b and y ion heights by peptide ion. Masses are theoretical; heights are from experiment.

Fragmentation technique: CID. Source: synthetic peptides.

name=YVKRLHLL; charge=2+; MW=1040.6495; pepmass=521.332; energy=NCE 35
m/e	I	ion
245.186	4	y2
263.139	3	b2
382.245	3	y3
390.266	14	y6^2
391.234	1	b3
399.243	24	b6^2
439.800	5	y7^2
455.785	100	b7^2
495.329	2	y4
547.335	3	b4
651.430	6	y5
660.419	5	b5
779.525	16	y6
797.478	11	b6

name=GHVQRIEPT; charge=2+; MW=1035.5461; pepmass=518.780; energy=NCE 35
m/e	I	ion
195.088	18	b2
217.118	39	y2
289.662	2	b5^2
294.156	12	b3
346.161	3	y3
410.725	31	b7^2
422.215	4	b4
459.245	35	y4
490.270	5	y8^2
578.316	4	b5
615.346	7	y5
691.400	15	b6
743.405	24	y6
820.442	100	b7
842.473	34	y7

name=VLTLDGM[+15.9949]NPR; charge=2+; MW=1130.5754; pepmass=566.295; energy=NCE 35
m/e	I	ion
213.160	20	b2
272.172	17	y2
314.207	34	b3
386.215	11	y3
409.695	23	y7^2
427.292	9	b4
460.219	100	y8^2
516.761	20	y9^2
533.250	11	y4
542.318	26	b5
590.271	49	y5
599.340	6	b6
705.298	89	y6
746.375	3	b7
818.383	43	y7
860.418	11	b8
919.430	91	y8

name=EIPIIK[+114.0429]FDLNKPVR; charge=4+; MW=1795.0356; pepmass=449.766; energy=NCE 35
m/e	I	ion
243.134	5	b2
307.193	1	y5^2
330.191	2	y8^3
363.735	10	y6^2
371.240	5	y3
404.750	2	b6^2
410.903	100	y9^3
421.248	11	y7^2
486.293	9	y11^3
494.782	24	y8^2
518.644	70	y12^3
566.355	2	b5
615.851	3	y9^2